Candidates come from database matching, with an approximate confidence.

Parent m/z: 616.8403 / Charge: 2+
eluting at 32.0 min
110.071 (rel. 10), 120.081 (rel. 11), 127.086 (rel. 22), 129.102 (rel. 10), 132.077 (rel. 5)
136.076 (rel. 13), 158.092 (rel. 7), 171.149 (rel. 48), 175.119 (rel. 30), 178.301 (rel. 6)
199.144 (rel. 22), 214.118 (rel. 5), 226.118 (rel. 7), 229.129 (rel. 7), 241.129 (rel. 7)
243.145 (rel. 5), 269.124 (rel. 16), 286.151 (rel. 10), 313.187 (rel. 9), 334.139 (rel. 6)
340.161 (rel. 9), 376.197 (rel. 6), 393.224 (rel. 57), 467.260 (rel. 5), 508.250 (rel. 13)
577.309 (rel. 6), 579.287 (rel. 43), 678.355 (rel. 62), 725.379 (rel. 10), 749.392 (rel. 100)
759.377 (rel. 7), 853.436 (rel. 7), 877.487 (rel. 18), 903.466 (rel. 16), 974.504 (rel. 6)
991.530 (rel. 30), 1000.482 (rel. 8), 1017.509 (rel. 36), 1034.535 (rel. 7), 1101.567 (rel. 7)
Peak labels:
- 175.119: y1+ +R
- 393.224: y3+ +FA
- 508.250: y4+ +D
- 579.287: y5+ +A
- 678.355: y6+ +V
- 749.392: y7+ +A
- 1034.535: y9+ +NK(+43.01)
- 199.144: b2+ +VV
- 313.187: b3+ +N
- 158.092: y1-NH3+
- 229.129: y2-NH3+
- 376.197: y3-NH3+
- 903.466: y8-NH3+
- 1017.509: y9-NH3+
- 467.260: b4-NH3+
- 171.149: a2+
- 214.118: VN internal
- 243.145: K(+43.01)A internal
- 286.151: NK(+43.01) internal
- 334.139: ADF internal
- 120.081: imm F
Best match: VVNK(+43.01)AVADFAR, leaning; (+43.01)-VVNKAVADFAR, doubtful
The peaks do not settle the modification site.
From protein: Antilipopolysaccharide factor 2 (O3P69_002060, E7CN59) | Organism: Scylla paramamosain

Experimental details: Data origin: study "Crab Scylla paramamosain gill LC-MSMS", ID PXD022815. In terms of species, the sample is from Scylla paramamosain. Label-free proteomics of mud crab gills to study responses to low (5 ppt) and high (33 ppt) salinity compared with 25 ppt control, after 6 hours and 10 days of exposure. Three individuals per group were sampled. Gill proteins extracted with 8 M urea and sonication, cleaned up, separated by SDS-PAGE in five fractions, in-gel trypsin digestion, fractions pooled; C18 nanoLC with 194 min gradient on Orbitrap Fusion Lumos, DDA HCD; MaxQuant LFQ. The peptides come from proteins digested with trypsin. The peptide ions were fragmented by HCD; the mass spectrometer was Orbitrap Fusion Lumos.